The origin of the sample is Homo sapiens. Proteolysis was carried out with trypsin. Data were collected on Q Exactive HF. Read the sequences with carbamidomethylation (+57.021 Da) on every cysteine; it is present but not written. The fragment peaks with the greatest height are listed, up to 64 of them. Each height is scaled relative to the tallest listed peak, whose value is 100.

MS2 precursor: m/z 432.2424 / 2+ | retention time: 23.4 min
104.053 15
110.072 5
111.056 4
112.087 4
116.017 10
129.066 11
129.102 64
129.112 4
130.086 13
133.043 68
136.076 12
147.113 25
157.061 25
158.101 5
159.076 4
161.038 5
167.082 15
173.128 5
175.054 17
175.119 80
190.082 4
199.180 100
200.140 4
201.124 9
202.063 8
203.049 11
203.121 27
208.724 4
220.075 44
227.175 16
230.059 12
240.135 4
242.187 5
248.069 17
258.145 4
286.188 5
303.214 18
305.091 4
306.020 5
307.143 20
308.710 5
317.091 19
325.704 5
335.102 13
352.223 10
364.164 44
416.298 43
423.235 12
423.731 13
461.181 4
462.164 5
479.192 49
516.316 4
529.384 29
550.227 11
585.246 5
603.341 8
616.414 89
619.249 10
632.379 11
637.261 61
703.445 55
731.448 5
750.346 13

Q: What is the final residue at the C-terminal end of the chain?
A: Arginine, symbol R.

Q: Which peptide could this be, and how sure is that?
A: CSSLLKR
Estimated probability: 0.99

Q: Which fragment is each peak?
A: 112.087 R-NH3 immonium; 129.112 R immonium; 133.043 a1; 173.128 internal-SL-CO; 175.119 y1; 199.180 internal-LL-CO; 201.124 internal-SL; 220.075 a2; 227.175 internal-LL; 230.059 b2-H2O; 242.187 internal-LK; 248.069 b2; 286.188 y2-NH3; 303.214 y2; 308.710 y5++; 317.091 b3-H2O; 335.102 b3; 352.223 y6++; 416.298 y3; 423.235 prec-H2O++; 423.731 prec-NH3++; 529.384 y4; 616.414 y5; 703.445 y6

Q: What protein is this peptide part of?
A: Oxysterol-binding protein-related protein 8 (OSBPL8, Q9BZF1), residues 266 to 272.

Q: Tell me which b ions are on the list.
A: b2 and b3.

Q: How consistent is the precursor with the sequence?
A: +0.9 ppm, based on a calculated m/z of 432.2420.

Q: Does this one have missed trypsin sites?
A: The number of missed sites is 1: after K6.